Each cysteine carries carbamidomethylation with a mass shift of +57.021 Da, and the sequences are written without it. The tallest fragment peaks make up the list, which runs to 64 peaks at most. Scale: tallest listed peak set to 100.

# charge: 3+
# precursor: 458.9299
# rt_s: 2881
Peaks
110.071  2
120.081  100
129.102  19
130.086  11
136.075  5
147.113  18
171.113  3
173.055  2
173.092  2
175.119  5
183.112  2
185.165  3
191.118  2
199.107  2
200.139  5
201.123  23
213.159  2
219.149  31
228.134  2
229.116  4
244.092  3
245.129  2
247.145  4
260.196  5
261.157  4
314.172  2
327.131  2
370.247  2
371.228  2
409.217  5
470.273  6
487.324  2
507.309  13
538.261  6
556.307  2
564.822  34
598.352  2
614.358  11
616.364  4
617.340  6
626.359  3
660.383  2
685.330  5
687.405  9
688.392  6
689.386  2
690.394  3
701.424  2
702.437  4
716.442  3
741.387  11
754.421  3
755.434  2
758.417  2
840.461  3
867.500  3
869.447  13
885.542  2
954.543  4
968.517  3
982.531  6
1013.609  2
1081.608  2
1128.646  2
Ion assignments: 147.11: y1 +K, 260.20: y2 +L, 616.36: y5 +LDQ, 885.54: y7 +LR, 1013.61: y9 +GA, 507.31: y9^2+, 1128.65: y10 +D, 564.82: y10^2+, 614.36: y11^2+ +V, 247.15: b2 +FV, 129.10: y1-H2O, 130.09: y1-NH3, 370.25: y3-H2O, 371.23: y3-NH3, 598.35: y5-H2O, 755.43: y6-NH3, 556.31: y10-NH3^2+, 219.15: a2, 173.06: int(DG), 201.12: int(LD-CO), 229.12: int(LD), 244.09: int(DQ), 120.08: imm F
Best hit: FVDGALRLDQLK
Confidence in the match: high, 99%
Could also be: none in contention
Modifications: none; Calculated monoisotopic mass: 1373.7667 Da; Share of listed intensity explained: 65%; Bond coverage: 7 of 11; Precursor neutral mass: 1373.768 Da; Order not fixed by the main ion series: G4-A5, L6-R7, L8-Q10
Probable second peptide in the scan: RIAEFAFEYAR [z=3] - 175.12: y1, 409.22: y3, 470.27: b4, 538.26: y4, 617.34: b5, 685.33: y5

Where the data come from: Organisms in this study: Homo sapiens and Mus musculus. Experimental condition: strain: C57BL/6; material: cerebellum; genotype: Sacs knockout; extract: whole tissue lysate (8 M urea); method: Orbitrap Exploris 480. For digestion, trypsin was used. Fragmentation was done with HCD.